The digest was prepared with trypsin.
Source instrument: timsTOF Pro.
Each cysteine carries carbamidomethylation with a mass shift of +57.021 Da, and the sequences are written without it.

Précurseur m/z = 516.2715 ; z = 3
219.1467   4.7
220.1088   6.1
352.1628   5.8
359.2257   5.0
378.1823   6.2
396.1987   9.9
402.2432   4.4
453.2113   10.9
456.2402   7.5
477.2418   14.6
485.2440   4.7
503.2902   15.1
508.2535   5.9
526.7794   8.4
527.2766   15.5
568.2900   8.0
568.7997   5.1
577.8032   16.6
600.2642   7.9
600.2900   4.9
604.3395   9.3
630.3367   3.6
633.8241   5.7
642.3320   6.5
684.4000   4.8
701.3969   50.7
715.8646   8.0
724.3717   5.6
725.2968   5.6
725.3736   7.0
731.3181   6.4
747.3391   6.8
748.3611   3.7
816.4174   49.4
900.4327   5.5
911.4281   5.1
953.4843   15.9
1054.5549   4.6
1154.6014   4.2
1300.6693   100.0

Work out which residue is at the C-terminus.
Arginine, R.

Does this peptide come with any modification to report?
No.

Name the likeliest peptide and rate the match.
  VFFTVHDPTTLNR 0.99

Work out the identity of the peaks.
402.2432 is y3, 503.2902 is y4, 604.3395 is y5, 701.3969 is y6, 816.4174 is y7, 953.4843 is y8, 477.2418 is y8 2+, 526.7794 is y9 2+, 1300.6693 is y11, 724.3717 is y12 2+, 568.2900 is y10-H2O 2+, 568.7997 is y10-NH3 2+, 642.3320 is y11-NH3 2+, 715.8646 is y12-NH3 2+, 219.1467 is a2, 352.1628 is VHD internal, 453.2113 is TVHD internal

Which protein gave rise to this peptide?
Peptide methionine sulfoxide reductase MsrA (msrA, A5FNB2), residues 96 to 108.